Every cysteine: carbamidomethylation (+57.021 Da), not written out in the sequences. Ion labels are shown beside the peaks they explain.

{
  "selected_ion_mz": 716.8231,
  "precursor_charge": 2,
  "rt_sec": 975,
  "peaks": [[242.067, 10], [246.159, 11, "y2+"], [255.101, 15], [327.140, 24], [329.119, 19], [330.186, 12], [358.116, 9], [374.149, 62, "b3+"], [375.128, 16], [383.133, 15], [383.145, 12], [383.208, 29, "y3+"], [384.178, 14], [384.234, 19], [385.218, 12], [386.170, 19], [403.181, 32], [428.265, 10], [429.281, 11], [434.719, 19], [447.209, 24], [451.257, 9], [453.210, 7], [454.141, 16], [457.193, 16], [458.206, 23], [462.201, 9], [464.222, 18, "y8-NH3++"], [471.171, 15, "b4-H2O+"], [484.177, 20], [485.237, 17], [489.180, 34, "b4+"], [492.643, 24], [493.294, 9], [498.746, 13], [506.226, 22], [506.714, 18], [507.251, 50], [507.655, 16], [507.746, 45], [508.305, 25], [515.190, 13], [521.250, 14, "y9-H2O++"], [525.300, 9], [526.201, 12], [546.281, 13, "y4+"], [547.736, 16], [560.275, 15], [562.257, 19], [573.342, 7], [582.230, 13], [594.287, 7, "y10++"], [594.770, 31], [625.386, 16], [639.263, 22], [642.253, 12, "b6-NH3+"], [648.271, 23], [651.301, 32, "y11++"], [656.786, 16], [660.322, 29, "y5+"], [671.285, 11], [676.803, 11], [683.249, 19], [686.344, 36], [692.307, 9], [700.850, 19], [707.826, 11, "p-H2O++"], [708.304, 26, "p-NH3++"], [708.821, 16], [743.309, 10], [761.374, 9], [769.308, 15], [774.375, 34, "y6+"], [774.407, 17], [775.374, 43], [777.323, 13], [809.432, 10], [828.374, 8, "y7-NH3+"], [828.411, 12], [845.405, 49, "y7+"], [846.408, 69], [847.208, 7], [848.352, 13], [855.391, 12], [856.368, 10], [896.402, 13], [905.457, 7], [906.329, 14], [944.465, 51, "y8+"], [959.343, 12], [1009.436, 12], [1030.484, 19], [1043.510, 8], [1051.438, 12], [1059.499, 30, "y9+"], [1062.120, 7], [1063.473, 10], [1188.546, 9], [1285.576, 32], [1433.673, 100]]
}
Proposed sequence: MNQDVANNYHAR
Est. probability: 0.99
Alternatives: -
Modifications: none; Mass error: +0.2 ppm; Explained intensity: 25%; Bonds covered: 10 of 11; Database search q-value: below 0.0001; Protein match: AraC-family transcriptional regulator (CCNA_02611, A0A0H3CCK2); Location: 3-14; Protein's organism: Caulobacter vibrioides; Measured neutral mass: 1431.632 Da

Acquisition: The sample material stems from Caulobacter vibrioides NA1000. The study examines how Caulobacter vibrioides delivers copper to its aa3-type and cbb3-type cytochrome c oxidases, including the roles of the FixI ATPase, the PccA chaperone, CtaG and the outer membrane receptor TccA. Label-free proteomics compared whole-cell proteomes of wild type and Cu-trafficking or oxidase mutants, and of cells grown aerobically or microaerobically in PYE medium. The protease here was trypsin. Spectrometer: timsTOF Pro.